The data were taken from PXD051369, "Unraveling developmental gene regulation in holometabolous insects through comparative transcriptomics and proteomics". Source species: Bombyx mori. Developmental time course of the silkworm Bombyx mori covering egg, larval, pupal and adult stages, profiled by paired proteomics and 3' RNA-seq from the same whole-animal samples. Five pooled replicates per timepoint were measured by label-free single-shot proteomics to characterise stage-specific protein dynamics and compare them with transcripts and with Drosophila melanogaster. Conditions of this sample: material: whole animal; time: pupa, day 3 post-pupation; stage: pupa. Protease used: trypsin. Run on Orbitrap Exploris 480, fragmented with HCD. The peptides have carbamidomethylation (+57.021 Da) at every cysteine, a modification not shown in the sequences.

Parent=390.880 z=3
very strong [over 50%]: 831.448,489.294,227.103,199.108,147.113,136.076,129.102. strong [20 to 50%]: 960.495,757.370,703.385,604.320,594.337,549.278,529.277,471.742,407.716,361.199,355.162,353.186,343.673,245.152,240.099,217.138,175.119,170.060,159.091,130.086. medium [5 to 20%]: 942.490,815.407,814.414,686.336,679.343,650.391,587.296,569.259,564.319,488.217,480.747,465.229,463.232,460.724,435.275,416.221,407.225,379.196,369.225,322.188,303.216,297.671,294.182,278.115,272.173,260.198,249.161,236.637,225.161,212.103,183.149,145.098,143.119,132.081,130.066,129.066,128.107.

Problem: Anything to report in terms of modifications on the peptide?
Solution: No, there is none to report.

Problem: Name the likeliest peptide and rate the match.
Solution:
1) LPEQVDWRK | 99%

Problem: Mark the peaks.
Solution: 129.102 y_1-18; 130.086 y_1-17; 147.113 y_1; 159.091 imm(W); 183.149 a_2; 199.108 int. PE-28; 227.103 int. PE; 236.637 y_3-17(2+); 245.152 y_3(2+); 303.216 y_2; 353.186 y_8(3+); 355.162 int. PEQ; 407.225 y_6-18(2+); 407.716 y_6-17(2+); 416.221 y_6(2+); 471.742 y_7-18(2+); 480.747 y_7(2+); 489.294 y_3; 529.277 y_8(2+); 569.259 int. PEQVD; 587.296 y_4-17; 604.320 y_4; 703.385 y_5; 814.414 y_6-17; 831.448 y_6; 942.490 y_7-18; 960.495 y_7